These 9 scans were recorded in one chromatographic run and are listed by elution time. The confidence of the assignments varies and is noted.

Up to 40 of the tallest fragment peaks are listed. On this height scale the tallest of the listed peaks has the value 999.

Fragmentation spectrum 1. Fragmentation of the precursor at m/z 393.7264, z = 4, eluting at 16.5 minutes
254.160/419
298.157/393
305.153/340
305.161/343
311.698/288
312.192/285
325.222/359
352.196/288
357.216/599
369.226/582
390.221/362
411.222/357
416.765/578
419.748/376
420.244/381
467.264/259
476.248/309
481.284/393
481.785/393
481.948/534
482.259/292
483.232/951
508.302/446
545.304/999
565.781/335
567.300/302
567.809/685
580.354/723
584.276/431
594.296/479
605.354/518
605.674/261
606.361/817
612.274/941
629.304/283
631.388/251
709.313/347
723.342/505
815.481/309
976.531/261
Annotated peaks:
mz,ion
369.226,y3
311.698,y5++
416.765,y7++
481.284,y8++
567.300,y10++
254.160,y2-H2O
352.196,y3-NH3
508.302,y4-NH3
605.354,y5-NH3
815.481,y7-NH3
594.296,b6-NH3
723.342,b7-NH3
481.785,y8++ M+1
Interpretation: KGRPGDEPLPRPPR (90%)

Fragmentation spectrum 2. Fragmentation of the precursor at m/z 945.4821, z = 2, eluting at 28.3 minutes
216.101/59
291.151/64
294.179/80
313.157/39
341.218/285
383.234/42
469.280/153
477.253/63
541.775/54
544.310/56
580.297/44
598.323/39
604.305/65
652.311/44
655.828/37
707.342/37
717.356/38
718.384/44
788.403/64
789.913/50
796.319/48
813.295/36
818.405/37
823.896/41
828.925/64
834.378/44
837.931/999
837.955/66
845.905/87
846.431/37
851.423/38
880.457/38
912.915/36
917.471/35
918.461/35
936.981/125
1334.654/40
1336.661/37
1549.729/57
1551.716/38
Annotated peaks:
mz,ion
341.218,y3
469.280,y4
598.323,y5
818.405,y7
917.471,y8
655.828,y12++
837.931,y16++
216.101,b2
313.157,b3
580.297,b6
717.356,b7
788.403,b8
1549.729,b15
823.896,b16++
828.925,y16-H2O++
936.981,parent-NH3++
294.179,int. PPV
Interpretation: SQPPVAHAGQVYGEQPPK (99%)

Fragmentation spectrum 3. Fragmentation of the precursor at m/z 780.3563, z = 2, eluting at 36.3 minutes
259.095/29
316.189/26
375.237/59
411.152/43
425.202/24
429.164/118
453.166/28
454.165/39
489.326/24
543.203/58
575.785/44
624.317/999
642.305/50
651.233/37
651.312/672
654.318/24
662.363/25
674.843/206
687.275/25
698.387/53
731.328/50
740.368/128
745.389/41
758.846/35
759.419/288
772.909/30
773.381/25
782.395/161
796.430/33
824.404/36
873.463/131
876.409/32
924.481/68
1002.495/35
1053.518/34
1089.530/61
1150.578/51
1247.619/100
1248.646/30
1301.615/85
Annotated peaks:
mz,ion
375.237,y3
662.363,y5
759.419,y6
873.463,y7
1002.495,y8
1089.530,y9
1301.615,y11
651.312,y11++
259.095,b2
642.305,y11-H2O++
453.166,b4-H2O
429.164,int. EPDS
543.203,int. PDSEN
Interpretation: EEPDSENPC(pam)LISR (99%)

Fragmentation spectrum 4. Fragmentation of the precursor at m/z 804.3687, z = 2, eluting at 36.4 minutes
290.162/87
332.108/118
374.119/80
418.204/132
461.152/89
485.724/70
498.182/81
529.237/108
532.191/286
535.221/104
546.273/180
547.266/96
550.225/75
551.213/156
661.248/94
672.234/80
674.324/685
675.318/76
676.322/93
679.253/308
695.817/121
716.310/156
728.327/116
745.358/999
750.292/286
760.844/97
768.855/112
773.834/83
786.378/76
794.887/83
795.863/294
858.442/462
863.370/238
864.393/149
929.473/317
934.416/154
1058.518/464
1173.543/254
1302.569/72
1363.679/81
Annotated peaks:
mz,ion
418.204,y3
546.273,y4
674.324,y5
745.358,y6
858.442,y7
929.473,y8
1058.518,y9
1173.543,y10
1302.569,y11
768.855,y13++
550.225,b5
679.253,b6
750.292,b7
863.370,b8
934.416,b9
529.237,y4-NH3
728.327,y6-NH3
661.248,b6-H2O
795.863,parent-NH3++
332.108,int. SED
374.119,int. EDE
461.152,int. SEDE
Interpretation: AFSEDEALAQQENR (99%)

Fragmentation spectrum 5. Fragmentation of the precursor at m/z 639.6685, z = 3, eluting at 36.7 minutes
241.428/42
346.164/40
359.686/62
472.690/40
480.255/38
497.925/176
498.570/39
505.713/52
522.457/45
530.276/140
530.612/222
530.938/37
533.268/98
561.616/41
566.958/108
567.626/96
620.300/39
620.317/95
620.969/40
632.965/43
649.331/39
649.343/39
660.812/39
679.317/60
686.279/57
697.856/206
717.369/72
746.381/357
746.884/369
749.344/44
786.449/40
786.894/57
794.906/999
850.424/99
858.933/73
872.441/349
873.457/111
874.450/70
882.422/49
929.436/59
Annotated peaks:
mz,ion
533.268,y5
872.441,y8
649.331,y12++
697.856,y13++
746.381,y14++
794.906,y15++
530.276,y15+++
858.933,y16++
850.424,y16-NH3++
620.317,int. PPGRPD
530.612,y15+++ M+1
746.884,y14++ M+1
Interpretation: SLQPPPGRPDPELSSSPR (90%)

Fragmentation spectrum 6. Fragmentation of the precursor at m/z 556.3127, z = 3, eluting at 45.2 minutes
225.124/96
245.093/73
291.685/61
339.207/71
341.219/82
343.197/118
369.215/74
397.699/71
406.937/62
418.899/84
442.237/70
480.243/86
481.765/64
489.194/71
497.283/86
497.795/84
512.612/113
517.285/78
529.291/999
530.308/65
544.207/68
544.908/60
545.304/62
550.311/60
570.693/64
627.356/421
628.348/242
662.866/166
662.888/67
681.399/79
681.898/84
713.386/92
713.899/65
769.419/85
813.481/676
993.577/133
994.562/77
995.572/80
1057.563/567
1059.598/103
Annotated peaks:
mz,ion
813.481,y7
1057.563,y9
529.291,y9++
627.356,y11++
662.866,y12++
713.386,y13++
343.197,b3
993.577,y9-CH4SO
225.124,b2-NH3
550.311,parent-H2O+++
245.093,int. PM(ox)
369.215,int. TAPV
Interpretation: LQTAPVPM(ox)PDLKNVK (90%)

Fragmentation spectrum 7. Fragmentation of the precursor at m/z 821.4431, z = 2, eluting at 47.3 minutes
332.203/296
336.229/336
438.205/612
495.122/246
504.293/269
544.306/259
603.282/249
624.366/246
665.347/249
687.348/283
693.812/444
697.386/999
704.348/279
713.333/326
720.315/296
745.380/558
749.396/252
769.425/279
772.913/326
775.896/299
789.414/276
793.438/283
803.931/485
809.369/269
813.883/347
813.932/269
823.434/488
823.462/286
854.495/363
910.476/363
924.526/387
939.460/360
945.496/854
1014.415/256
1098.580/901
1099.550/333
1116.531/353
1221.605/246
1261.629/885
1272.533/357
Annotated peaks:
mz,ion
697.386,y6
924.526,y8
1098.580,y9
1261.629,y10
544.306,b5
945.496,b8
Interpretation: GPLLYC(pam)ARPPQDLK (90%)

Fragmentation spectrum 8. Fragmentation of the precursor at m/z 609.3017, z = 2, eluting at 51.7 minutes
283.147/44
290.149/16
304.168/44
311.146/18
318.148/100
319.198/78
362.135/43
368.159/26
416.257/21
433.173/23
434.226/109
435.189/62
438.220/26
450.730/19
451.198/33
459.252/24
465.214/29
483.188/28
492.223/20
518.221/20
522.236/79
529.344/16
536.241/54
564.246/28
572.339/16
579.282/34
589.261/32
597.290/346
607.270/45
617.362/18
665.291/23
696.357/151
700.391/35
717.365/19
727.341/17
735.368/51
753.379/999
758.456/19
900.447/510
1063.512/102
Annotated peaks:
mz,ion
696.357,y5
753.379,y6
900.447,y7
450.730,y7++
318.148,b2
465.214,b3
522.236,b4
735.368,y6-H2O
290.149,a2
Interpretation: (ac)-M(ox)KFGC(pam)LSFR (65%)

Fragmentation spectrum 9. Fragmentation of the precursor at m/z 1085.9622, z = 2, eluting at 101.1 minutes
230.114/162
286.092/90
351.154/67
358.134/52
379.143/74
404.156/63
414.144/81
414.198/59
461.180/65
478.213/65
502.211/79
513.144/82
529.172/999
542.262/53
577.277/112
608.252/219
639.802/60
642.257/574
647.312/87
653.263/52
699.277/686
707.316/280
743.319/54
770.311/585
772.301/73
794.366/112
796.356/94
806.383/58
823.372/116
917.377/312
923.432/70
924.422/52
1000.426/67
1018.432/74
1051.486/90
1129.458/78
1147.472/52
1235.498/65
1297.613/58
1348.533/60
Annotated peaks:
mz,ion
230.114,y2
404.156,y3
461.180,y4
608.252,y5
707.316,y6
806.383,y7
414.144,b3
529.172,b4
642.257,b5
699.277,b6
770.311,b7
917.377,b8
1018.432,b9
1147.472,b10
1000.426,b9-H2O
1129.458,b10-H2O
1348.533,b12-NH3
379.143,int. FGC(pam)
414.198,int. QDLG
478.213,int. VFGC(pam)
Interpretation: (pyro)-QC(pam)QDLGAFTESMVVFGC(pam)PN (99%)

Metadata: The sample comes from Homo sapiens. Sample conditions: material: cerebral cortex; clinical group: chronic traumatic encephalopathy; extract: sarkosyl-insoluble fraction. Cleaved with trypsin. Instrument: timsTOF Pro.